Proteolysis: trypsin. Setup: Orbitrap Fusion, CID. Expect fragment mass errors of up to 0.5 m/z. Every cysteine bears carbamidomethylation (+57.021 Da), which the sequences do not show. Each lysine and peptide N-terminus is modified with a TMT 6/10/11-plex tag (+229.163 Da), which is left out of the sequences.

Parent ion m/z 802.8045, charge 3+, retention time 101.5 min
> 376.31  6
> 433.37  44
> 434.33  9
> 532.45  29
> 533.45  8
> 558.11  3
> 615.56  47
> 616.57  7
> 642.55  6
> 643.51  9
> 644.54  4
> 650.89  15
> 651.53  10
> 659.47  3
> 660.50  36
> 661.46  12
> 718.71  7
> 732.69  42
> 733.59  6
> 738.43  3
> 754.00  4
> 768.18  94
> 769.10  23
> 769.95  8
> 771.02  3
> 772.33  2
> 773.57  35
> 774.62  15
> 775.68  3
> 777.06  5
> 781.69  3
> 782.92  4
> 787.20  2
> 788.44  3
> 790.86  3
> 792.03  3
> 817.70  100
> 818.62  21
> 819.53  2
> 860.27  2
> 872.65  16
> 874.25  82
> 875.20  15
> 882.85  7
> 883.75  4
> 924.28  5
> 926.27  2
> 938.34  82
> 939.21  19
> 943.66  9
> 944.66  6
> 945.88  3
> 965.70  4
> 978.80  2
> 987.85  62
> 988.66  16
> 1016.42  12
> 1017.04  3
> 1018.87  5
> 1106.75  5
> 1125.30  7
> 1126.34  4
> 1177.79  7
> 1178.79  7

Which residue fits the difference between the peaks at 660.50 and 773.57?
Measured gap 113.07 versus residue mass 113.08: a match to leucine or isoleucine (L/I).

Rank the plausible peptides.
AKGPGGTSDAYAVIQVGK
Assignment confidence: secure

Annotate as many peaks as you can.
376.31: y1, 433.37: y2, 532.45: y3, 660.50: y4, 773.57: y5, 872.65: y6, 943.66: y7, 1106.75: y8, 1177.79: y9, 615.56: b9++, 650.89: b10++, 732.69: b11++, 768.18: b12++, 817.70: b13++, 874.25: b14++, 938.34: b15++, 987.85: b16++, 1016.42: b17++, 643.51: y4-NH3, 434.33: y2 isotope, 533.45: y3 isotope, 644.54: y4-NH3 isotope, 661.46: y4 isotope, 774.62: y5 isotope, 944.66: y7 isotope

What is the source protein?
Rab11 family-interacting protein 1 (RAB11FIP1, Q6WKZ4), residues 32 to 49.

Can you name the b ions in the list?
b9, b10, b11, b12, b13, b14, b15, b16 and b17.

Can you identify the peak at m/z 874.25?
It is b14++ at m/z 874.25: the first 14 residues (AKGPGGTSDAYAVI), charge 2+.

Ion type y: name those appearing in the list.
y1, y2, y3, y4, y5, y6, y7, y8 and y9.